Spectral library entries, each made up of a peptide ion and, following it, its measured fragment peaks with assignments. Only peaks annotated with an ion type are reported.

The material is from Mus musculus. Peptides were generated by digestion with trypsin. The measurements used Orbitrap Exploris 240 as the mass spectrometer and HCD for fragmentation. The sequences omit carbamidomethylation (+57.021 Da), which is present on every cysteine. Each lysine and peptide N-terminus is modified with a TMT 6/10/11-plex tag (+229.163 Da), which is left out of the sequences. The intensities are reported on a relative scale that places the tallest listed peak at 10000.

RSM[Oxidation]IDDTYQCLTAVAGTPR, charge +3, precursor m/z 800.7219
BEGIN PEAKS
[133.041,1475] "imm(C(cam))"
[136.074,5444] "imm(Y)"
[158.090,765] "y1-NH3"
[173.089,596] "internal-TA"
[175.116,989] "y1"
[230.166,1511] "intact tag"
[255.141,3940] "y2-NH3"
[272.168,1925] "y2"
[424.722,1175] "b5 2+"
[430.234,1475] "y4"
[482.235,3765] "b6 2+"
[501.270,4429] "y5"
[532.758,1584] "b7 2+"
[600.336,4031] "y6"
[614.290,753] "b8 2+"
[671.372,5737] "y7"
[678.315,1226] "b9 2+"
[758.331,602] "b10 2+"
[758.830,864] "b10 2+ isotope"
[772.417,10000] "y8"
[784.438,1949] "b5-CH4SO"
[885.501,3735] "y9"
[899.462,3083] "b6-CH4SO"
[963.460,1379] "b6"
[1000.509,1577] "b7-CH4SO"
[1045.528,5508] "y10"
[1064.503,878] "b7"
[1156.561,1589] "y11-NH3"
[1163.569,1242] "b8-CH4SO"
[1173.585,1979] "y11"
[1291.624,1105] "b9-CH4SO"
[1437.692,876] "y13"
END PEAKS
Confidence: 0.99

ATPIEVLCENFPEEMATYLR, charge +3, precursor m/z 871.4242
BEGIN PEAKS
[120.079,1504] "imm(F)"
[133.041,967] "imm(C(cam))"
[136.074,4529] "imm(Y)"
[175.116,1160] "y1"
[199.104,802] "internal-TP"
[227.099,1339] "internal-PE"
[230.166,2610] "intact tag"
[262.081,382] "internal-CE-CO"
[271.172,327] "y2-NH3"
[274.117,454] "internal-LC"
[290.076,662] "internal-CE"
[301.202,391] "b1"
[356.139,1060] "internal-PEE"
[402.249,2045] "b2"
[404.117,637] "internal-CEN"
[451.260,353] "y3"
[552.305,693] "y4"
[555.259,346] "y9 2+"
[584.388,690] "a4"
[612.382,2150] "b4"
[623.339,641] "y5"
[713.426,776] "a5"
[741.421,10000] "b5"
[754.379,1131] "y6"
[812.495,378] "a6"
[840.488,4741] "b6"
[883.419,1282] "y7"
[953.571,1688] "b7"
[1012.458,1295] "y8"
[1109.509,5557] "y9"
[1256.576,701] "y10"
[1356.677,387] "b10"
[1370.621,674] "y11"
END PEAKS
Confidence: 0.99

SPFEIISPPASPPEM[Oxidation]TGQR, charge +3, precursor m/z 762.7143
BEGIN PEAKS
[120.079,502] "imm(F)"
[141.100,435] "internal-PA-CO"
[157.095,946] "internal-SP-CO"
[167.115,299] "internal-PP-CO"
[169.095,681] "internal-PA"
[175.116,576] "y1"
[185.089,584] "internal-SP"
[195.110,594] "internal-PP"
[230.166,1242] "intact tag"
[256.125,637] "internal-PAS"
[266.146,602] "internal-PPA"
[289.202,323] "a1"
[317.197,1436] "b1"
[353.176,1118] "internal-SPPA"
[360.193,388] "y3"
[374.165,538] "internal-PFE"
[417.685,296] "y7 2+"
[434.213,858] "y8-CH4SO 2+"
[461.239,356] "y4"
[466.211,1130] "y8 2+"
[487.248,237] "internal-PFEI"
[533.320,393] "a3"
[544.275,582] "y5-CH4SO"
[561.315,1180] "b3"
[610.297,1081] "y12-CH4SO 2+"
[642.296,750] "y12 2+"
[662.361,1278] "a4"
[673.314,236] "y6-CH4SO"
[690.354,10000] "b4"
[770.365,1454] "y7-CH4SO"
[775.442,1053] "a5"
[803.436,5459] "b5"
[834.363,823] "y7"
[867.417,2966] "y8-CH4SO"
[888.526,276] "a6"
[916.519,1632] "b6"
[931.414,1500] "y8"
[954.446,1133] "y9-CH4SO"
[975.555,357] "a7"
[985.539,1124] "b7-H2O"
[1003.550,1158] "b7"
[1018.445,461] "y9"
[1025.484,945] "y10-CH4SO"
[1089.480,401] "y10"
[1122.534,2852] "y11-CH4SO"
[1186.531,798] "y11"
[1219.585,1260] "y12-CH4SO"
[1283.582,337] "y12"
[1306.616,546] "y13-CH4SO"
END PEAKS
Confidence: 0.99

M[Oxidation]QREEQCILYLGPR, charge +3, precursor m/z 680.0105
BEGIN PEAKS
[112.085,532] "imm(R-NH3)"
[133.041,695] "imm(C(cam))"
[136.074,1648] "imm(Y)"
[158.090,451] "y1-NH3"
[175.116,978] "y1"
[230.166,574] "intact tag"
[255.141,1436] "y2-NH3"
[272.168,355] "y2"
[312.162,1705] "y3-NH3"
[329.188,985] "y3"
[425.244,549] "y4-NH3"
[441.259,331] "b2-CH4SO"
[442.270,942] "y4"
[604.264,411] "b7 2+"
[605.331,2026] "y5"
[658.675,6807] "p-CH4SO 3+"
[659.010,10000] "p-CH4SO 3+ isotope"
[660.805,423] "b8 2+"
[717.346,349] "b9 2+"
[717.847,371] "b9 2+ isotope"
[718.412,2703] "y6"
[767.379,1383] "y12 2+"
[822.903,476] "y13-NH3 2+"
[831.411,783] "y13 2+"
[831.495,1254] "y7"
[991.522,1246] "y8"
[1102.557,293] "y9-NH3"
[1119.578,932] "y9"
[1248.619,551] "y10"
[1377.657,511] "y11"
END PEAKS
Confidence: 0.99